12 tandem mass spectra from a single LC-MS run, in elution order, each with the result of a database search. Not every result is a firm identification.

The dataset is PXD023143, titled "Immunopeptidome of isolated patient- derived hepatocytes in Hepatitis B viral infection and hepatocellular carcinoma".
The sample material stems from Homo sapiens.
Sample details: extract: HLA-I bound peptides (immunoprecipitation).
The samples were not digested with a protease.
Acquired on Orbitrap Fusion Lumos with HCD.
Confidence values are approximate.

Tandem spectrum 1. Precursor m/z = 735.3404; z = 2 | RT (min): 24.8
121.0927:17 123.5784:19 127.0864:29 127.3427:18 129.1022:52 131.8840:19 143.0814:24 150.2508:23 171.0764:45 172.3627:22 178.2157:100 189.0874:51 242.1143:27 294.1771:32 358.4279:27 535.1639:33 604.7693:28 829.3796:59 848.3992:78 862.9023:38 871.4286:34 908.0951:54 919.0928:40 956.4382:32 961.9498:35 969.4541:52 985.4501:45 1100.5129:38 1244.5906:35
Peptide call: not identified

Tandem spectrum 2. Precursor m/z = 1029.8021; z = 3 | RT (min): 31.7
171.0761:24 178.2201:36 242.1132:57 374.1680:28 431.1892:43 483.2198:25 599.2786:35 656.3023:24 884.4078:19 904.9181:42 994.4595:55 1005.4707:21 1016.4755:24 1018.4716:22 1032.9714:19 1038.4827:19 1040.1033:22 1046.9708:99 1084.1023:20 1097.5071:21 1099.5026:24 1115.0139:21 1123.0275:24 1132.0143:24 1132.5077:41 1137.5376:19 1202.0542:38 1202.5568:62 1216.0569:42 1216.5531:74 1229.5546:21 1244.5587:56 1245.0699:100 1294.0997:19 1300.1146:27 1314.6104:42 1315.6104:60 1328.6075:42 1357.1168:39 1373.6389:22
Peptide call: not identified

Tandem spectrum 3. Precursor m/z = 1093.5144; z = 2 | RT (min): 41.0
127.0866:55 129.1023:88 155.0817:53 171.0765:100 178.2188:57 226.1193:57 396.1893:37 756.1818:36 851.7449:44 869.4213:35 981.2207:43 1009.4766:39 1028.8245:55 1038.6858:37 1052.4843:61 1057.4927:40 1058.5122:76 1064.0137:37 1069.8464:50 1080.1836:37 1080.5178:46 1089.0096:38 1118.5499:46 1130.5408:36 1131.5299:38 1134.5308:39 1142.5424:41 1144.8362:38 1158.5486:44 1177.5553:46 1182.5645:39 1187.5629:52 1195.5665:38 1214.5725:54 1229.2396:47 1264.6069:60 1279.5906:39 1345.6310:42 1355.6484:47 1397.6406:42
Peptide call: unidentified

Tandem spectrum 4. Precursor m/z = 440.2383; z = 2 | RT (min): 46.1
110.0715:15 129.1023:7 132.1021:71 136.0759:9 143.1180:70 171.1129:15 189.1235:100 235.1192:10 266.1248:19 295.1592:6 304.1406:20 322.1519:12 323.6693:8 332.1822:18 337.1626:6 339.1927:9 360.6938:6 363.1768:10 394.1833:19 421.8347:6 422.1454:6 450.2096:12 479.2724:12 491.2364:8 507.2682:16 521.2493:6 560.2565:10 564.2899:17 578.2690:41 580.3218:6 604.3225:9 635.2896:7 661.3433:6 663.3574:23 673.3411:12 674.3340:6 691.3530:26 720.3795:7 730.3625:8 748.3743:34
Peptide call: SPHQAGLGL
Conf.: 0.95
Share of listed intensity explained: 70%; Organism: Homo sapiens
Peaks accounted for: 110.0715 H immonium; 132.1021 y1; 171.1129 y2-H2O; 189.1235 y2; 235.1192 internal PH; 266.1248 internal HQ; 304.1406 b3-H2O; 322.1519 b3; 337.1626 internal HQA; 363.1768 internal PHQ; 394.1833 internal HQAG; 450.2096 b4; 491.2364 internal PHQAG; 521.2493 b5; 560.2565 b6-H2O; 578.2690 b6; 604.3225 internal PHQAGL; 663.3574 a7; 673.3411 b7-H2O; 691.3530 b7; 720.3795 a8; 730.3625 b8-H2O; 748.3743 b8

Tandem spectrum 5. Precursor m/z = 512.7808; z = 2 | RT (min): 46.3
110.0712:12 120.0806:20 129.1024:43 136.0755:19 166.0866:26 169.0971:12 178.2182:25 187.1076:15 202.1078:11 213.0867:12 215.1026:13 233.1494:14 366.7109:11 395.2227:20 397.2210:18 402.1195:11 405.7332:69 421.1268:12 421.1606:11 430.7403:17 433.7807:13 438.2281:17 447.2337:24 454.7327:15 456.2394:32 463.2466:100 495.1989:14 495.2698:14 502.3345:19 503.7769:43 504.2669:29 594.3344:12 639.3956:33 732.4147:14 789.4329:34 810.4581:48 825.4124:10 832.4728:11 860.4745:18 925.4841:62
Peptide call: VDGNHRLTL
Conf.: 0.99
Share of listed intensity explained: 56%
Peaks accounted for: 110.0712 H immonium; 187.1076 a2; 215.1026 b2; 233.1494 y2; 397.2210 y7-NH3++; 405.7332 y7++; 438.2281 b8-H2O++; 447.2337 b8++; 454.7327 y8-NH3++; 463.2466 y8++; 502.3345 y4; 503.7769 prec-H2O++; 504.2669 prec-NH3++; 639.3956 y5; 810.4581 y7; 925.4841 y8

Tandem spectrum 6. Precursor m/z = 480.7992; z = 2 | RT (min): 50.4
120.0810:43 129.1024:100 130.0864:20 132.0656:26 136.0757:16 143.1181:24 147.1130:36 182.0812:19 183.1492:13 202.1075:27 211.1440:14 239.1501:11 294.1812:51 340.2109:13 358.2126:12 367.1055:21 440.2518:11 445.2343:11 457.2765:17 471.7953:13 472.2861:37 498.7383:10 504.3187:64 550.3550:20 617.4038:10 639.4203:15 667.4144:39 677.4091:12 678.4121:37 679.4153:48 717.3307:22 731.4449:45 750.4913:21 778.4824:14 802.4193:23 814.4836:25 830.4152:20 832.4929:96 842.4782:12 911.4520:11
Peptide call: KTNLPIFK
Conf.: 0.99
Share of listed intensity explained: 61%; Organism: Homo sapiens
Peaks accounted for: 120.0810 F immonium; 129.1024 y1-H2O; 130.0864 y1-NH3; 147.1130 y1; 183.1492 internal LP-CO; 211.1440 internal LP; 294.1812 y2; 358.2126 internal PIF; 440.2518 b4-NH3; 457.2765 b4; 471.7953 prec-H2O++; 472.2861 prec-NH3++; 504.3187 y4; 617.4038 y5; 639.4203 a6; 667.4144 b6; 731.4449 y6; 814.4836 b7; 832.4929 y7

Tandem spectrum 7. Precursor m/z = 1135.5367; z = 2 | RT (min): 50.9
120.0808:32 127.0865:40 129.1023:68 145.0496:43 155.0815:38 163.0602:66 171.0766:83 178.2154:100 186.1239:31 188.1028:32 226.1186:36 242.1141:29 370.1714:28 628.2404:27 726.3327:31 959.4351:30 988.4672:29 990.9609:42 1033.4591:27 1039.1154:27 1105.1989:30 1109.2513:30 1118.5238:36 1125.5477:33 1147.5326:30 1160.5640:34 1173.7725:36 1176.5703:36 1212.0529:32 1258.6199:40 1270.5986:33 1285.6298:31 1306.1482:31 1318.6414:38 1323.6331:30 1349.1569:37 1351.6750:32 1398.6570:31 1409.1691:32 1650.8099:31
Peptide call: unidentified

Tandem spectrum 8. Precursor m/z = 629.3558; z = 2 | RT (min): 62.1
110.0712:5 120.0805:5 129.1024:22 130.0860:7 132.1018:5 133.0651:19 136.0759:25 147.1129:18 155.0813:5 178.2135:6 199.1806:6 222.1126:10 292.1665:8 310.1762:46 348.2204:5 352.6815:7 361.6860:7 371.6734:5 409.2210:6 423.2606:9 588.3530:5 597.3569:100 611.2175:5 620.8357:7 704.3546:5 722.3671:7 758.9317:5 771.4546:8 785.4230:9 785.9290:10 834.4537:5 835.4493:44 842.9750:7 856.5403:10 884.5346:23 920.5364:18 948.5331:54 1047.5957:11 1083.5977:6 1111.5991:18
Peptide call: RIAM[Oxidation]FSLIYK
Conf.: 0.90
Share of listed intensity explained: 79%; Organism: Homo sapiens
Peaks accounted for: 120.0805 F immonium; 129.1024 y1-H2O; 130.0860 y1-NH3; 136.0759 Y immonium; 147.1129 y1; 292.1665 y2-H2O; 310.1762 y2; 352.6815 b6-H2O++; 361.6860 b6++; 409.2210 b7-H2O++; 423.2606 y3; 597.3569 prec-CH4SO++; 620.8357 prec-NH3++; 704.3546 b6-H2O; 722.3671 b6; 771.4546 b7-CH4SO; 835.4493 b7; 884.5346 b8-CH4SO; 920.5364 a8; 948.5331 b8; 1047.5957 b9-CH4SO; 1083.5977 y9-H2O; 1111.5991 b9

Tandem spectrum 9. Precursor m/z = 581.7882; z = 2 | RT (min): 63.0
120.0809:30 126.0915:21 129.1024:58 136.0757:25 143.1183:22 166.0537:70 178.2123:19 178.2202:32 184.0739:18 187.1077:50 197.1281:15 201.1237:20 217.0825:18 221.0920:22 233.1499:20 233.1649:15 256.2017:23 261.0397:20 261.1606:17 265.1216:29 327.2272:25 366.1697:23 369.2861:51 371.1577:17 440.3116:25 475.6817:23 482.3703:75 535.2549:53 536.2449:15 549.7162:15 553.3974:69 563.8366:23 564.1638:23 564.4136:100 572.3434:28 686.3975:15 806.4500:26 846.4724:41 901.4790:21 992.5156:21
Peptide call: unknown

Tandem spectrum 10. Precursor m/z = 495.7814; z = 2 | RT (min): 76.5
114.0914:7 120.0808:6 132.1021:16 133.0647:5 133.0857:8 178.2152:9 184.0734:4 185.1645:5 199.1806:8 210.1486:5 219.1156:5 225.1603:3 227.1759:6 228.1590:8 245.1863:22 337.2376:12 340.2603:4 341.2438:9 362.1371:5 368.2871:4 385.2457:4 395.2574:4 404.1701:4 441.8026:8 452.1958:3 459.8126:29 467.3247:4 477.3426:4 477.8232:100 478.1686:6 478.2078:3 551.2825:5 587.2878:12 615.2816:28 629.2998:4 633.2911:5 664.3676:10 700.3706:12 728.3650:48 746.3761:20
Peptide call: M[Oxidation]VDGTLLLL
Conf.: 0.90
Share of listed intensity explained: 37%
Peaks accounted for: 114.0914 y1-H2O; 132.1021 y1; 219.1156 a2; 227.1759 y2-H2O; 245.1863 y2; 340.2603 y3-H2O; 362.1371 b3; 385.2457 internal GTLL; 615.2816 b6-H2O; 633.2911 b6; 728.3650 b7-H2O; 746.3761 b7

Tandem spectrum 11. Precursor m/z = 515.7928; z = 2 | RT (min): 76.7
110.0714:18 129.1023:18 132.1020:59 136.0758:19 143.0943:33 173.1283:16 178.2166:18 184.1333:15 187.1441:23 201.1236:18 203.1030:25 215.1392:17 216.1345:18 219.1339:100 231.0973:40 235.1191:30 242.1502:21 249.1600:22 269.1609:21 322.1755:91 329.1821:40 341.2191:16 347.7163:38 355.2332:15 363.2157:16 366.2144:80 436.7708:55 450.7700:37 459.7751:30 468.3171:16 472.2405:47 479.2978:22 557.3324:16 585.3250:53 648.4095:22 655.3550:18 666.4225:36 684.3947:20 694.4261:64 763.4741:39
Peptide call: TEIQLVQSL
Conf.: 0.98
Share of listed intensity explained: 34%; Organism: Homo sapiens
Peaks accounted for: 132.1020 y1; 201.1236 y2-H2O; 203.1030 a2; 219.1339 y2; 231.0973 b2; 329.1821 y3-H2O; 341.2191 internal QLV; 355.2332 internal IQL; 472.2405 b4; 557.3324 a5; 585.3250 b5; 684.3947 b6

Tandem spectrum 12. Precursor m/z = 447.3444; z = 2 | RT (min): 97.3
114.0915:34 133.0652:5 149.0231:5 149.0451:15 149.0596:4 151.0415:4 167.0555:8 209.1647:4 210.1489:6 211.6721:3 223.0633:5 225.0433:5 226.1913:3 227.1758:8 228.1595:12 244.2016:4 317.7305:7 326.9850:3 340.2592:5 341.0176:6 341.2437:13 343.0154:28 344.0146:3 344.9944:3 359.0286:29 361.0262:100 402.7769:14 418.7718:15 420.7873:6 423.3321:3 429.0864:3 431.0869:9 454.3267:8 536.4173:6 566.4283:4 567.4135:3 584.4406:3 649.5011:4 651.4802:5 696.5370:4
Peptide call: unidentified